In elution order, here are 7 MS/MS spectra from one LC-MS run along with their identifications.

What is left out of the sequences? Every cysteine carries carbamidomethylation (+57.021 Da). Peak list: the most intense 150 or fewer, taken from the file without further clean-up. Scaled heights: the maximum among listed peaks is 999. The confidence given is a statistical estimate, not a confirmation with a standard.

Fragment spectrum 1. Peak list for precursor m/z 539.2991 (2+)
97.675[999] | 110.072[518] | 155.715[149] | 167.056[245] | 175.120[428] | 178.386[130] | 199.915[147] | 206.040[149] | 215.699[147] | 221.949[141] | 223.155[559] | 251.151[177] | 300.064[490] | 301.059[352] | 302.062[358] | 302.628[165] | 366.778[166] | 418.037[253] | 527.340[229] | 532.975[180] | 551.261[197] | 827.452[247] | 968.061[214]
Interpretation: HIGQDVPRR (0.90)
Monoisotopic mass: 1076.5839 Da
Fragment annotation: imm. H at 110.07; y1 at 175.12; a2 at 223.16; b2 at 251.15; y4 at 527.34; b5 at 551.26; y7 at 827.45

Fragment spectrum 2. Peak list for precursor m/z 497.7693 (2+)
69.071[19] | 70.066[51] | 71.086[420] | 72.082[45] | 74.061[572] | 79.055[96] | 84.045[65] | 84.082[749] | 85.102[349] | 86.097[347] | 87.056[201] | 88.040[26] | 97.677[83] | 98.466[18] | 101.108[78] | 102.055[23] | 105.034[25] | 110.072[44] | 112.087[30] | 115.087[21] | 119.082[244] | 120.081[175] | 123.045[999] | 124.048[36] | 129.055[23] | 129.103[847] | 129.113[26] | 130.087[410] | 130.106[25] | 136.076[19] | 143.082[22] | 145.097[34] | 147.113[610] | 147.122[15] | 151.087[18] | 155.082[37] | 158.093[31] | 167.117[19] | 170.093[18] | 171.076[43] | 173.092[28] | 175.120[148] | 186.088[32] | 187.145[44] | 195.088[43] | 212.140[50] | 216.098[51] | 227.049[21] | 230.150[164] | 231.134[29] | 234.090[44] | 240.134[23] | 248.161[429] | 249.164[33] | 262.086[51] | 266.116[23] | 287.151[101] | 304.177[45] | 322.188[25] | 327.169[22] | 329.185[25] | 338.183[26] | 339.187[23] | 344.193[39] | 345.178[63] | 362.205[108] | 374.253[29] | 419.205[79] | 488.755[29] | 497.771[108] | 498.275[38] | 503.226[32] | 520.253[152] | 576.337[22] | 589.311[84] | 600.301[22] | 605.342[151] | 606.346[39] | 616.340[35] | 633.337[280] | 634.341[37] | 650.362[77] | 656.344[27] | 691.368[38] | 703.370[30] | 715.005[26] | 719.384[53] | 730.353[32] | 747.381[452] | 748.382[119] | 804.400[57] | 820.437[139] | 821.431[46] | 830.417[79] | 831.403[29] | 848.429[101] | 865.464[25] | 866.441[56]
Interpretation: FRDTINTK (0.99)
Monoisotopic mass: 993.5243 Da
Fragment annotation: imm. T at 74.06; imm. K-NH3 at 84.08; imm. L/I at 86.10; imm. N at 87.06; imm. D at 88.04; imm. K at 101.11; imm. R-NH3 at 112.09; imm. F at 120.08; y1-H2O at 129.10; imm. R at 129.11; y1-NH3 at 130.09; y1-H2O M+1 at 130.11; y1 at 147.11; y2-H2O at 230.15; y2-NH3 at 231.13; y2 at 248.16; y2 M+1 at 249.16; b2-NH3 at 287.15; b2 at 304.18; int(TIN) at 329.19; y3-H2O at 344.19; y3-NH3 at 345.18; y3 at 362.21; b3 at 419.21; p 2+ at 497.77; p 2+ M+1 at 498.28; b4-NH3 at 503.23; b4 at 520.25; y5 at 576.34; a5 at 605.34; a5 M+1 at 606.35; b5 at 633.34; b5 M+1 at 634.34; y6 at 691.37; a6 at 719.38; b6-NH3 at 730.35; b6 at 747.38; b6 M+1 at 748.38; a7 at 820.44; b7-H2O at 830.42; b7-NH3 at 831.40; b7 at 848.43

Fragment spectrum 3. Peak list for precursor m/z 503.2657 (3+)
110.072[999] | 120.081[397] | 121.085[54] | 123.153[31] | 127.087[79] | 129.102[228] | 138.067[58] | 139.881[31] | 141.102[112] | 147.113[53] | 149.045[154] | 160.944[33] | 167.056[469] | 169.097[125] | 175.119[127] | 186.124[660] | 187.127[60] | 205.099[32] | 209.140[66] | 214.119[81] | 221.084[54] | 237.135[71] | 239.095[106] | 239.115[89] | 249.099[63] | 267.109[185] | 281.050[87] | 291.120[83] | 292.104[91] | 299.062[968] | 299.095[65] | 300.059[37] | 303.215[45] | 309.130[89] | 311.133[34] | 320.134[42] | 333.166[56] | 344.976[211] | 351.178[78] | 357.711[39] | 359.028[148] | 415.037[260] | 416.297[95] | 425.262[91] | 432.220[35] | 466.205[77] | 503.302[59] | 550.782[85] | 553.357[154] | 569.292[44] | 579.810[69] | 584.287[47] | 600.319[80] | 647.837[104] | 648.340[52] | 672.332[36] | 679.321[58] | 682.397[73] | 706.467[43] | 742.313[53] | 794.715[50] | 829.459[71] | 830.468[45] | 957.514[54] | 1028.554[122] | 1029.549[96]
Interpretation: NVHEAQFEHLRK (0.99)
Monoisotopic mass: 1506.7692 Da
Fragment annotation: imm. H at 110.07; imm. F at 120.08; imm. F M+1 at 121.09; y1-H2O at 129.10; y1 at 147.11; a2 at 186.12; a2 M+1 at 187.13; b2 at 214.12; y2 at 303.22; b3-H2O at 333.17; b3 at 351.18; y3 at 416.30; int(HEAQ) at 466.21; y4 at 553.36; y10 2+ at 647.84; y10 2+ M+1 at 648.34; b11-H2O 2+ at 672.33; b6 at 679.32; y5 at 682.40; y6 at 829.46; y6 M+1 at 830.47; y7 at 957.51; y8 at 1028.55; y8 M+1 at 1029.55

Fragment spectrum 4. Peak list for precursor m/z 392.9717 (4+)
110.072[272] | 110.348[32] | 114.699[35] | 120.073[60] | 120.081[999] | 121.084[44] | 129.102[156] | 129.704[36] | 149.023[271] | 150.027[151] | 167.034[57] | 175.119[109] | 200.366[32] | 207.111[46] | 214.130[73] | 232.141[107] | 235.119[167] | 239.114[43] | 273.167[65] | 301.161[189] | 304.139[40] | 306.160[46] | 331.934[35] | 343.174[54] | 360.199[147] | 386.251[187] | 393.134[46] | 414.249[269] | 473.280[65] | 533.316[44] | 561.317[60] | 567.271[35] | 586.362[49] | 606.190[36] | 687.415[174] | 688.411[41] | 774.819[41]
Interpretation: RGSIFSPHTILQGR (0.99)
Monoisotopic mass: 1567.8583 Da
Fragment annotation: imm. H at 110.07; imm. F at 120.08; imm. F M+1 at 121.08; y1 at 175.12; b2 at 214.13; y2 at 232.14; int(PH) at 235.12; int(HT) at 239.11; a3 at 273.17; b3 at 301.16; y3-NH3 at 343.17; y3 at 360.20; a4 at 386.25; b4 at 414.25; y4 at 473.28; a5 at 533.32; b5 at 561.32; y5 at 586.36; y6 at 687.42

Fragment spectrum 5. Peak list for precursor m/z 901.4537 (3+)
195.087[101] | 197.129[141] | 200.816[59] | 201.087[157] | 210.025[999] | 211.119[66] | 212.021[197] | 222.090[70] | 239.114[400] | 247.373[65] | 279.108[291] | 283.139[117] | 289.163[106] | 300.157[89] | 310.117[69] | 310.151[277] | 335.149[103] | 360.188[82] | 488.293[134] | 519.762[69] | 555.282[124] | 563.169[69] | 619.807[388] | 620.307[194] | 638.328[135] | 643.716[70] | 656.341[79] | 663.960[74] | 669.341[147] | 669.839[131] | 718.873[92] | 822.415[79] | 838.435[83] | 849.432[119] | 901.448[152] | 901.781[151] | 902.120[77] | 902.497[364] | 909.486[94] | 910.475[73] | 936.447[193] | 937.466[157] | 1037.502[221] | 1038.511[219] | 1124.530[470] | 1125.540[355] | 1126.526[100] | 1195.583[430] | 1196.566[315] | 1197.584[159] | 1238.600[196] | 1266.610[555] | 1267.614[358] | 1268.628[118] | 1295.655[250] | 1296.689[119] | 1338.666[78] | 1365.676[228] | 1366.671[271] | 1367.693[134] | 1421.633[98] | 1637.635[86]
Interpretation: THAKAETVAEAEVVAASTSTMENAKR (0.99)
Monoisotopic mass: 2701.3341 Da
Fragment annotation: int(AE) at 201.09; a2 at 211.12; b2 at 239.11; int(VAE) at 300.16; b3 at 310.15; y4 at 488.29; b10 2+ at 519.76; b11 2+ at 555.28; b12 2+ at 619.81; b12 2+ M+1 at 620.31; b6 at 638.33; b13 2+ at 669.34; b13 2+ M+1 at 669.84; b14 2+ at 718.87; b8 at 838.44; y7 at 849.43; p 3+ at 901.45; p 3+ M+1 at 901.78; p 3+ M+2 at 902.12; b9 at 909.49; y8 at 936.45; y9 at 1037.50; y9 M+1 at 1038.51; y10 at 1124.53; y10 M+1 at 1125.54; y11 at 1195.58; b12 at 1238.60; y12 at 1266.61; y12 M+1 at 1267.61; y12 M+2 at 1268.63; y13 at 1365.68; y13 M+1 at 1366.67

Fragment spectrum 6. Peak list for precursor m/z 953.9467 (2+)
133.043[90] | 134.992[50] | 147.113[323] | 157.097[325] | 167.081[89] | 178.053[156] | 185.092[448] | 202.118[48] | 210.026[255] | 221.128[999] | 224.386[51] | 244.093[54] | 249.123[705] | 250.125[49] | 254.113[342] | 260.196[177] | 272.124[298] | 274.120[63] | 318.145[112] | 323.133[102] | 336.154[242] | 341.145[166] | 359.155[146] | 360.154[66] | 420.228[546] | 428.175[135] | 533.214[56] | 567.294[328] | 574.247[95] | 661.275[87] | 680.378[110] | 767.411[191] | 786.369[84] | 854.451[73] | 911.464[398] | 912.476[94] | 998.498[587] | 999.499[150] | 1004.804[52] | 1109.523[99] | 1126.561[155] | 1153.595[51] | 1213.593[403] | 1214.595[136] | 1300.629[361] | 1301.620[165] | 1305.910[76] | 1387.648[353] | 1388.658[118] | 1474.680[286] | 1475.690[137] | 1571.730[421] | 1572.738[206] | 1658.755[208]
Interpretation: TFSPSSSSQSGSSLFCIK (0.99)
Monoisotopic mass: 1905.8778 Da
Fragment annotation: imm. C(cam) at 133.04; y1 at 147.11; int(SP-CO) at 157.10; int(SP-H2O) at 167.08; int(SP) at 185.09; a2 at 221.13; b2 at 249.12; b2 M+1 at 250.13; int(SPS-H2O) at 254.11; y2 at 260.20; int(SPS) at 272.12; int(CI) at 274.12; b3-H2O at 318.15; b3 at 336.15; int(SPSS) at 359.16; y3 at 420.23; y4 at 567.29; int(PSSSSQ) at 574.25; y5 at 680.38; y6 at 767.41; y15 2+ at 786.37; y7 at 854.45; y8 at 911.46; y9 at 998.50; y9 M+1 at 999.50; y10-NH3 at 1109.52; y10 at 1126.56; y11 at 1213.59; y11 M+1 at 1214.60; y12 at 1300.63; y13 at 1387.65; y13 M+1 at 1388.66; y14 at 1474.68; y14 M+1 at 1475.69; y15 at 1571.73; y15 M+1 at 1572.74; y16 at 1658.76

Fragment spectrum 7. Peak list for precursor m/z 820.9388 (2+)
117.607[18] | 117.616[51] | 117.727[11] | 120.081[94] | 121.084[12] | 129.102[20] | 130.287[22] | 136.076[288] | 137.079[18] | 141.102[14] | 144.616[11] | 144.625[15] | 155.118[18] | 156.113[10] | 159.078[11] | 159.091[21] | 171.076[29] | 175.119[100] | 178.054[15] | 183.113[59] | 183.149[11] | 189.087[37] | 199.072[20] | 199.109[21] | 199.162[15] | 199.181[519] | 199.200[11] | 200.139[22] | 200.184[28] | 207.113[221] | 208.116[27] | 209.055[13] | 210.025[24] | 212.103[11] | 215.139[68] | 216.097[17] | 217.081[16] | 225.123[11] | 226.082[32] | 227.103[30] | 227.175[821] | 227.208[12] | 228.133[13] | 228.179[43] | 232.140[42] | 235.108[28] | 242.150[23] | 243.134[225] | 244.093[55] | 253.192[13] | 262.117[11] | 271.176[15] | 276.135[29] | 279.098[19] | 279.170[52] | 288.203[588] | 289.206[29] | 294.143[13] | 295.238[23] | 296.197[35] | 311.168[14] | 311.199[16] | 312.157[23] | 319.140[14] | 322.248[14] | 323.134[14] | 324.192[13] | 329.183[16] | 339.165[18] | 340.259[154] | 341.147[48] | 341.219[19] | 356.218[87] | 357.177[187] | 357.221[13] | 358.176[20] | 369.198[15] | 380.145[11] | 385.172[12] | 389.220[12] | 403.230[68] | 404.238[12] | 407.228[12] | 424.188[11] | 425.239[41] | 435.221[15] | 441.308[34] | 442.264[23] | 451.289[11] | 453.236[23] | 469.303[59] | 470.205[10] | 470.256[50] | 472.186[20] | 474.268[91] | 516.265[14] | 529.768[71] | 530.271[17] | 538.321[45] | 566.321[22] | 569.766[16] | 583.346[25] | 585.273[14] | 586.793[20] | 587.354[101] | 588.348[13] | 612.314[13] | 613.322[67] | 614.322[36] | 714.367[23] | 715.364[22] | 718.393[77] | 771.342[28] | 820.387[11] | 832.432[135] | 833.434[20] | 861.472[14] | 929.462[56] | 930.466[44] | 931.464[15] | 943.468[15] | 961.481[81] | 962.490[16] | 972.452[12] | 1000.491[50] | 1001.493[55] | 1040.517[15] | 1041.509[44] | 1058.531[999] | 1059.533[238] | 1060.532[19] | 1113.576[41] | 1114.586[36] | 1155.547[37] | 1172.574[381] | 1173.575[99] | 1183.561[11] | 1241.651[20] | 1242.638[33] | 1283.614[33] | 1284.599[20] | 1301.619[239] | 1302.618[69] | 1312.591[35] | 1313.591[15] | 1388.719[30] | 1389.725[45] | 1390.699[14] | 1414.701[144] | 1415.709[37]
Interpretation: LLLENPENMLADLR (0.99)
Monoisotopic mass: 1639.8603 Da
Fragment annotation: y1 at 175.12; int(PE-CO) at 199.11; a2 at 199.18; a2 M+1 at 200.18; int(NP) at 212.10; int(LE-CO) at 215.14; int(EN-CO) at 216.10; int(LE-H2O) at 225.12; int(EN-H2O) at 226.08; int(PE) at 227.10; b2 at 227.18; b2 M+1 at 228.18; int(LE) at 243.13; int(EN) at 244.09; y2-NH3 at 271.18; y2 at 288.20; y2 M+1 at 289.21; b3-H2O at 322.25; int(ENP-H2O) at 323.13; int(LEN-H2O) at 339.17; b3 at 340.26; int(ENP) at 341.15; int(LLE) at 356.22; int(LEN) at 357.18; int(LLE) M+1 at 357.22; y3 at 403.23; a4 at 441.31; b4-H2O at 451.29; b4 at 469.30; int(PENM) at 472.19; y4 at 474.27; y9 2+ at 529.77; y9 2+ M+1 at 530.27; b5-NH3 at 566.32; b5 at 583.35; int(PENML) at 585.27; y10 2+ at 586.79; y5 at 587.35; y6 at 718.39; y7 at 832.43; y7 M+1 at 833.43; y8-H2O at 943.47; y8 at 961.48; y8 M+1 at 962.49; y9-H2O at 1040.52; y9-NH3 at 1041.51; y9 at 1058.53; y9 M+1 at 1059.53; y9 M+2 at 1060.53; y10-NH3 at 1155.55; y10 at 1172.57; y10 M+1 at 1173.58; y11-H2O at 1283.61; y11-NH3 at 1284.60; y11 at 1301.62; y11 M+1 at 1302.62; y12 at 1414.70; y12 M+1 at 1415.71

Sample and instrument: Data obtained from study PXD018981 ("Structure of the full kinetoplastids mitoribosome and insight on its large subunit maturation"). Species in the dataset: Leishmania tarentolae and Trypanosoma cruzi cruzi. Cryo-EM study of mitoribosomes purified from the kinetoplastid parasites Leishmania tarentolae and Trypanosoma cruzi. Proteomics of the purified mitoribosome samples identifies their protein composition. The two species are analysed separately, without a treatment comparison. Protease: trypsin. Fragmentation: HCD; instrument: Q Exactive.